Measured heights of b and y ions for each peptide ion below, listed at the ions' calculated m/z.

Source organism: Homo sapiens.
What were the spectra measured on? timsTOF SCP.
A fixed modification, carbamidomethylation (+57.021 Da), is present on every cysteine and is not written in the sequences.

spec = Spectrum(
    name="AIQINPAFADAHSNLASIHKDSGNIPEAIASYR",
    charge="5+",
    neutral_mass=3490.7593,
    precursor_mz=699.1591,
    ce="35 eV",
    ms2=[(313.187, 539, "b3"), (338.182, 652, "y2"), (425.214, 390, "y3"), (426.271, 340, "b4"), (453.738, 369, "y8 2+"), (496.251, 999, "y4"), (540.314, 269, "b5"), (609.336, 659, "y5"), (639.328, 559, "y12 2+"), (680.373, 255, "y6"), (809.415, 64, "y7"), (906.468, 163, "y8")]
)

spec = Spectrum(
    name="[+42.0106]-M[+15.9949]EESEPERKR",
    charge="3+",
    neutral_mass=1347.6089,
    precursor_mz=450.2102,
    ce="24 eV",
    ms2=[(343.209, 381, "y5 2+"), (451.246, 563, "y7 2+"), (459.315, 127, "y3"), (515.767, 524, "y8 2+"), (580.289, 999, "y9 2+"), (588.358, 144, "y4")]
)

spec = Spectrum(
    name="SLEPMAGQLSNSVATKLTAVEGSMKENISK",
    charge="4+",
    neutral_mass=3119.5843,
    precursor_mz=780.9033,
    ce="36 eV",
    ms2=[(201.123, 304, "b2"), (234.145, 467, "y2"), (330.166, 261, "b3"), (425.229, 190, "y7 2+"), (427.219, 282, "b4"), (461.272, 271, "y4"), (497.255, 999, "y9 2+"), (558.259, 472, "b5"), (590.314, 342, "y5"), (611.311, 223, "y11 2+"), (629.296, 418, "b6"), (686.318, 206, "b7"), (697.353, 299, "y13 2+"), (718.409, 299, "y6"), (753.895, 288, "y14 2+"), (814.376, 293, "b8"), (817.943, 288, "y15 2+"), (849.450, 299, "y7"), (868.467, 239, "y16 2+"), (903.985, 141, "y17 2+"), (936.482, 206, "y8"), (953.519, 228, "y18 2+"), (993.503, 60, "y9"), (997.035, 353, "y19 2+"), (1122.546, 179, "y10"), (1154.115, 174, "y22 2+"), (1221.614, 54, "y11")]
)

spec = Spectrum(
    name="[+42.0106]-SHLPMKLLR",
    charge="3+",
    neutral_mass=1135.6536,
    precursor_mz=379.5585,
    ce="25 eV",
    ms2=[(267.109, 960, "b2"), (288.203, 785, "y2"), (379.241, 324, "y6 2+"), (380.193, 357, "b3"), (401.287, 999, "y3"), (477.246, 571, "b4"), (529.382, 500, "y4"), (660.423, 247, "y5"), (757.475, 55, "y6")]
)

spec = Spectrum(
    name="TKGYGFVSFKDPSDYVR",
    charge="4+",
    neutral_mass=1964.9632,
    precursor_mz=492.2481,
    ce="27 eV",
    ms2=[(254.132, 601, "b5 2+"), (274.187, 304, "y2"), (320.158, 65, "y5 2+"), (368.685, 268, "y6 2+"), (377.200, 376, "b7 2+"), (437.251, 355, "y3"), (490.246, 999, "y8 2+"), (507.256, 739, "b5"), (552.278, 391, "y4"), (607.296, 398, "y10 2+"), (639.310, 268, "y5"), (654.325, 376, "b6"), (664.338, 391, "b12 2+"), (736.362, 319, "y6"), (851.389, 246, "y7")]
)

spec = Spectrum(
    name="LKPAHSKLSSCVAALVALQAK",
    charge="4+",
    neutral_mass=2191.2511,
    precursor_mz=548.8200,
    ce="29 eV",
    ms2=[(242.186, 164, "b2"), (346.208, 472, "y3"), (407.263, 357, "y8 2+"), (410.276, 242, "b4"), (459.293, 212, "y4"), (530.330, 999, "y5"), (547.335, 151, "b5"), (605.324, 424, "b11 2+"), (629.398, 672, "y6"), (634.367, 436, "b6"), (654.858, 448, "b12 2+"), (690.377, 260, "b13 2+"), (725.895, 678, "b14 2+"), (742.482, 327, "y7"), (762.462, 206, "b7"), (782.437, 145, "b15 2+"), (813.519, 151, "y8"), (884.556, 170, "y9")]
)

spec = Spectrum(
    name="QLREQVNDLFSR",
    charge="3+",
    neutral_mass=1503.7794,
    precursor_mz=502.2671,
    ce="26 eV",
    ms2=[(262.151, 669, "y2"), (328.180, 446, "b5 2+"), (409.219, 419, "y3"), (492.249, 624, "b8 2+"), (522.303, 999, "y4"), (527.294, 705, "b4"), (637.330, 794, "y5"), (655.352, 285, "b5"), (688.868, 937, "y11 2+"), (751.373, 562, "y6"), (754.421, 205, "b6"), (850.442, 89, "y7")]
)

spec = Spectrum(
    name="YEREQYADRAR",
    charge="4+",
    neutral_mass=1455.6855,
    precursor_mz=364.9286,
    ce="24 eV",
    ms2=[(246.156, 425, "y2"), (259.146, 999, "y4 2+"), (294.664, 819, "y5 2+"), (376.196, 924, "y6 2+"), (402.257, 744, "y3"), (440.225, 330, "y7 2+"), (449.214, 946, "b3"), (504.746, 723, "y8 2+"), (706.315, 234, "b5"), (751.385, 117, "y6")]
)

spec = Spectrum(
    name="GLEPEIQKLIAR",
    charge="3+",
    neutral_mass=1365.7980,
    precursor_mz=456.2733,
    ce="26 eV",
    ms2=[(300.713, 999, "y5 2+"), (359.240, 406, "y3"), (421.285, 653, "y7 2+"), (472.324, 495, "y4"), (534.332, 811, "y9 2+"), (600.419, 406, "y5"), (728.478, 386, "y6"), (841.562, 89, "y7"), (970.604, 119, "y8")]
)